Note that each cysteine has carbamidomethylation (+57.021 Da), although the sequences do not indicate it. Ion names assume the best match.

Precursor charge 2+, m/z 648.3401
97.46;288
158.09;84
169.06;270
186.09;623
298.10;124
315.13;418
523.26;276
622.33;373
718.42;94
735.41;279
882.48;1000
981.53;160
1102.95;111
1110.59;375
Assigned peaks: 523.26: y5+, 622.33: y6+ +V, 735.41: y7+ +L, 882.48: y8+ +F, 1110.59: y10+ +EV, 186.09: b2+ +GQ, 315.13: b3+ +E, 169.06: b2-NH3+, 298.10: b3-NH3+, 158.09: a2+
Peptide call: GQEVFLVSGGFR [99%]
Modifications: none; Formula: C59H90N16O17; Mass error: -1.0 ppm; Explained intensity: 85%; Bond coverage: 6 of 11; Observed mass: 1294.666 Da; Residues the ladder does not order: G1-Q2, S8-R12

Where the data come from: The sample comes from Chlamydomonas reinhardtii. Sample conditions: material: soluble secretome of mating gametes; extract: SDS-PAGE gel slice, tryptic digest. Protease used: trypsin. Instrument used: Orbitrap Fusion.